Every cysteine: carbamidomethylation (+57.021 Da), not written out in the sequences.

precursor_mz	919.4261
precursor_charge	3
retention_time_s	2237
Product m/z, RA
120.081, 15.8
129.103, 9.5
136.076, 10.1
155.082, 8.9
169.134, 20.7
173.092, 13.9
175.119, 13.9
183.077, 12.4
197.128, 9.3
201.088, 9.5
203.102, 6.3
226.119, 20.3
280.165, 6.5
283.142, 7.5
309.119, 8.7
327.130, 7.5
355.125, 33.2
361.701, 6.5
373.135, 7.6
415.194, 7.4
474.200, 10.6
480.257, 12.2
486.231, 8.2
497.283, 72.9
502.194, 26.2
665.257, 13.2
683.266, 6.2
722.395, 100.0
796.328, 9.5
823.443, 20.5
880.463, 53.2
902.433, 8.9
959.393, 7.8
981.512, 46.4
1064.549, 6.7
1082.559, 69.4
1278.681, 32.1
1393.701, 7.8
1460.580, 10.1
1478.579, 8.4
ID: EAGDFYYM(ox)AGNKDPVTTGTPQPPQR
Estimated probability: 99%
PTMs: oxidation on M8
Monoisotopic mass: 2755.2548 Da
Precursor mass error: +0.6 ppm
Explained intensity: 89%
Backbone bonds with an ion: 12 of 24
Species: Homo sapiens
Residues whose order the peaks leave open: E1-A2, G3-D4, F5-Y6, Y7-K12, P14-V15, P20-Q21, P22-Q24
Labelled peaks: 120.081: imm F; 136.076: imm Y; 169.134: internal PV-CO; 173.092: a2; 175.119: y1; 183.077: b2-H2O; 197.128: internal PV; 201.088: b2; 203.102: internal TT; 226.119: internal PQ; 355.125: b4-H2O; 361.701: y6^2; 373.135: b4; 415.194: internal GNKD; 474.200: internal FYY; 480.257: y4-NH3; 497.283: y4; 502.194: b5-H2O; 665.257: b6-H2O; 683.266: b6; 722.395: y6; 823.443: y7; 880.463: y8; 981.512: y9; 1064.549: y10-H2O; 1082.559: y10; 1278.681: y12; 1393.701: y13; 1460.580: b13-H2O; 1478.579: b13

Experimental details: Sample conditions: material: SDS-PAGE gel band of immunoprecipitate; treatment: immunoprecipitation with monoclonal antibody; extract: antibody pull-down, in-gel digest. Digestion: trypsin. The fragments were produced by HCD.